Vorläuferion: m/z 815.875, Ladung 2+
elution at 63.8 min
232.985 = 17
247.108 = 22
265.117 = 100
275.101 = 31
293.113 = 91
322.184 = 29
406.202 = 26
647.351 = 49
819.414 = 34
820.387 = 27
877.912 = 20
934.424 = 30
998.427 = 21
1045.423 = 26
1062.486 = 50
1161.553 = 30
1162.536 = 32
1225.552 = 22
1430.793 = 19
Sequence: EYIVQDGDIM(+15.99)EFR
Conf.: probable, 90%
Monoisotopic mass: 1629.7345 Da; Bond coverage: 4 of 12; Protein: Ribosome-binding ATPase YchF (ychF, A0A0H2ZP25); Position in protein: 356-368; Protein's organism: Streptococcus pneumoniae; Measured neutral mass: 1629.735 Da; Order not shown by the fragments: E1-Y2, V4-Q5, D6-E11, F12-R13
Peak identities:
265.117: a2
275.101: b2-H2O
293.113: b2
322.184: y2
406.202: b3
647.351: y5-CH4SO
934.424: y8-CH4SO
998.427: y8
1062.486: y9-CH4SO
1161.553: y10-CH4SO
1225.552: y10

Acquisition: The study's record names Streptococcus pneumoniae TIGR4 and Streptococcus pneumoniae D39. Experimental condition: strain: D39; genotype: wild type; material: cell lysate; extract: size-exclusion fractions 4-5, >10 kDa, SDS-PAGE band. Digestion enzyme: trypsin. The peptides were measured on Q Exactive HF.